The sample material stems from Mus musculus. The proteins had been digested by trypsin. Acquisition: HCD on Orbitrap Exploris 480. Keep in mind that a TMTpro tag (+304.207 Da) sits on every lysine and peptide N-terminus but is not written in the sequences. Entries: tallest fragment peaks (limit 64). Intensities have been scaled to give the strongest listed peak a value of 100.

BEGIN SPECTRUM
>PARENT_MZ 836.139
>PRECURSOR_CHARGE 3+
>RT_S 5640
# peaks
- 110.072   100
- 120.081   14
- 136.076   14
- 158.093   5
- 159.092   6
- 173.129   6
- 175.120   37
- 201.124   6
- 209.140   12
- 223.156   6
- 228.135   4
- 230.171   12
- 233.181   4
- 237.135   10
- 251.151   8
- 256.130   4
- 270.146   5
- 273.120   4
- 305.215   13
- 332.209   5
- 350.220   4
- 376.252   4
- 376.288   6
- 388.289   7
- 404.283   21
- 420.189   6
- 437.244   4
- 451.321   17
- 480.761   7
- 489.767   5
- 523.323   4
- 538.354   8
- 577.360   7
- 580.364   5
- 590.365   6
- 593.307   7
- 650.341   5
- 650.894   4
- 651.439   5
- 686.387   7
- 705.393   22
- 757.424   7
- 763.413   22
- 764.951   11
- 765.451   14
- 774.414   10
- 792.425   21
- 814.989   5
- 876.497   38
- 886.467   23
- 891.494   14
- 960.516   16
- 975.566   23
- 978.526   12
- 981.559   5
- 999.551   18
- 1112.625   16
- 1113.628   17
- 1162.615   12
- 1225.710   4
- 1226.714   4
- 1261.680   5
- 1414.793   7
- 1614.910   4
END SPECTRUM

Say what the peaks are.
* 110.07 = Imm-H
* 120.08 = Imm-F
* 136.08 = Imm-Y
* 305.22 = whole tag
* 376.25 = b1
* 451.32 = y1
* 523.32 = b2
* 580.36 = y2
* 650.34 = b8++
* 686.39 = b3
* 757.42 = b4
* 886.47 = b5
* 981.56 = y6
* 999.55 = b6
* 1162.62 = b7

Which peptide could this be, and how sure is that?
#1 AFYAELYHIISSNLEK - 99%

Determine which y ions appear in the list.
y1, y2 and y6.

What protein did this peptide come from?
Proteasome activator complex subunit 2 (Psme2, P97372), residues 211 to 226.